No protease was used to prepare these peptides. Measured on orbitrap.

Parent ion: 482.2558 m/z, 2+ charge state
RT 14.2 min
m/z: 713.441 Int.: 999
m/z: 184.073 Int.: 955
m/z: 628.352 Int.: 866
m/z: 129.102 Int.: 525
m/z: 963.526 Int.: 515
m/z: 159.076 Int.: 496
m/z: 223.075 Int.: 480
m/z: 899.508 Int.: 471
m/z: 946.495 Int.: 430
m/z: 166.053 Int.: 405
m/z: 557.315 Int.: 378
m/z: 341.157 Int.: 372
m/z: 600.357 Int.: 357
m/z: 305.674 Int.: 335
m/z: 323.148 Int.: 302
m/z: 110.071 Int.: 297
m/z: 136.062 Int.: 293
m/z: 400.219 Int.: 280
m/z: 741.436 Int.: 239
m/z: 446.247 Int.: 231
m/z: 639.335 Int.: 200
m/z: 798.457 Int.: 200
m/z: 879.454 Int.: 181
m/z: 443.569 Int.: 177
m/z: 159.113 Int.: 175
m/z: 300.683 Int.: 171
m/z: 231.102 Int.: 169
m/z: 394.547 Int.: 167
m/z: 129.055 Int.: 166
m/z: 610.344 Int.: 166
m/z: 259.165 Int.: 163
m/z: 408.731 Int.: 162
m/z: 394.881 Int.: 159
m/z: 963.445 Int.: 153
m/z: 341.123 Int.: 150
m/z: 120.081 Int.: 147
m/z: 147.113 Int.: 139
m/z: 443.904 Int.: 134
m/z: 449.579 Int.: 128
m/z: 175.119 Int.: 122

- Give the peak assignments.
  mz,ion
166.053,y(1)
223.075,y(2)
557.315,b(5)
628.352,b(6)
741.436,b(7)
798.457,b(8)
159.076,y(2)-CH4SO
610.344,b(6)-H2O
305.674,b(6)-H2O++
600.357,a(6)
713.441,a(7)

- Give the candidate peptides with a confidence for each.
  SRANKALGM[Oxidation]
ID confidence: 99%
Other candidates: n/a

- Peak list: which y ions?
  y1 and y2.

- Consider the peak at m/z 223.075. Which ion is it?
  The peak at m/z 223.075 is the ion y(2), which here means the last 2 residues (GM), charge 1+.

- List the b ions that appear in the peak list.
  b5, b6, b7 and b8.

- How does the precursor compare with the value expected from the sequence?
  The calculated m/z comes out at 482.2557, for an error of +0.3 ppm.